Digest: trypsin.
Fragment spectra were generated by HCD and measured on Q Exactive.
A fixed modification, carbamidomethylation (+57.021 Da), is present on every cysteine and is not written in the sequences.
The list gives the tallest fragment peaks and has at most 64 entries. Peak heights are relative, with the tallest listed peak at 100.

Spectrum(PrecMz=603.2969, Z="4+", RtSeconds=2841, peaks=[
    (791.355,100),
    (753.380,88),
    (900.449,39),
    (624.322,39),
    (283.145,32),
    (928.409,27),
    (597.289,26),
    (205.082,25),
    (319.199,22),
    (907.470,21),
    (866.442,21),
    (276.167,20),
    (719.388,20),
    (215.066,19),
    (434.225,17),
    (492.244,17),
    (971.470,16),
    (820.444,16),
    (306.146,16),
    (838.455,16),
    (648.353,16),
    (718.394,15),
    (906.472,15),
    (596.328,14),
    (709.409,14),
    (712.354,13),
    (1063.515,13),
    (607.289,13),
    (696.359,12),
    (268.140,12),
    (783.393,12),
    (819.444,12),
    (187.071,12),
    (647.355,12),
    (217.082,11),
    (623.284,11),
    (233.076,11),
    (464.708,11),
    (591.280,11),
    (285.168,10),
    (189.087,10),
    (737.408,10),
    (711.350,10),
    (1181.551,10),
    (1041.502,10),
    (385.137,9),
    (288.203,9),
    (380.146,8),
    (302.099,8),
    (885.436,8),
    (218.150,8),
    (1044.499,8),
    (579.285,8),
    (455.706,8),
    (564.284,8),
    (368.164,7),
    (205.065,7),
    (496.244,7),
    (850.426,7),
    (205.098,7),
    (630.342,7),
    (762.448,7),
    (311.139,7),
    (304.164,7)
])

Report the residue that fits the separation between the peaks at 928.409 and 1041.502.
Spacing 113.093 -> leucine or isoleucine (L/I), residue mass 113.084.

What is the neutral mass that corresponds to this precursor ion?
The expression (m/z − 1.00728) × 4 evaluates to 2409.158 Da.

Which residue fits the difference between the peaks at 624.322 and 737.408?
The residue matching the gap of 113.086 is leucine or isoleucine (L/I), residue mass 113.084.

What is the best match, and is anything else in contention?
* QRPGQGLEWIGM[+15.9949]IHPSDSETR - 0.99

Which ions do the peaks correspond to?
b2-NH3: 268.140
y2: 276.167
b2: 285.168
y8-H2O^2: 455.706
y8^2: 464.708
y4: 492.244
y11-CH4SO^2: 591.280
a6: 596.328
b6-NH3: 607.289
y11^2: 623.284
b6: 624.322
a7: 709.409
b7-H2O: 719.388
b7: 737.408
y7: 791.355
a8: 838.455
b15-NH3^2: 850.426
b8: 866.442
y8: 928.409
y9: 1041.502
y19^2: 1063.515
y11-CH4SO: 1181.551

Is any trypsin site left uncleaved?
None.

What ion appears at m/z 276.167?
m/z 276.167 is due to y2, that is, the last 2 residues (TR), charge 1+.

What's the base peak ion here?
The signal at m/z 791.355 is annotated y7: the last 7 residues (PSDSETR), charge 1+.

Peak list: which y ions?
y2, y4, y7, y8, y9, y11 and y19.